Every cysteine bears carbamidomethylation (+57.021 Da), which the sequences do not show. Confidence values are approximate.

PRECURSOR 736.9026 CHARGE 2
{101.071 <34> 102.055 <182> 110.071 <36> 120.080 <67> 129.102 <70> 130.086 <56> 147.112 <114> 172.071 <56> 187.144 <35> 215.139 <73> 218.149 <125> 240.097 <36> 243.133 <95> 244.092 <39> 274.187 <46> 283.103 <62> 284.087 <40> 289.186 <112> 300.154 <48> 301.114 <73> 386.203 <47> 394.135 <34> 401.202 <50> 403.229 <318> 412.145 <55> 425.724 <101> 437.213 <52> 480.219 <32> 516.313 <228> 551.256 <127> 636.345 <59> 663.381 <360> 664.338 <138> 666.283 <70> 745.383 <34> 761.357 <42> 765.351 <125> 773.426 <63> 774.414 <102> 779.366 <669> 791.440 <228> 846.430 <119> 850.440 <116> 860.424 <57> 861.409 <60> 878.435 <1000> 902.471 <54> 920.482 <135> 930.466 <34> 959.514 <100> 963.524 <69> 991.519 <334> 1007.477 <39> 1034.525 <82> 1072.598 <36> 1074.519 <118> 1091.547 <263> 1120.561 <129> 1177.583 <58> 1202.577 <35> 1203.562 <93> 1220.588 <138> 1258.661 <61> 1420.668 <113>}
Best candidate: ITGELLTDQLDVR
Confidence: 0.80
Alternatives: n/a
Precursor neutral mass: 1471.791 Da
Assignments: imm E at 102.055, y7 at 846.430, y8 at 959.514, b2 at 215.139, y11 at 1258.661, b4 at 401.202, y2 at 274.187, y9 at 1072.598, a2 at 187.144, imm Q at 101.071, y6 at 745.383

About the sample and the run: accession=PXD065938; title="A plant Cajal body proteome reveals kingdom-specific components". In terms of species, the sample is from Nicotiana benthamiana. The sample: material: leaf nuclear fractions and isolated Cajal bodies; extract: fluorescence-activated sorted nuclei and particles, crosslink reversed; method: label-free, Orbitrap Exploris 480, top20 HCD; pooled peak list. Proteolytic enzyme: trypsin. These are deconvoluted peaks, so an ion of higher charge, the precursor included, can appear at its 1+ m/z.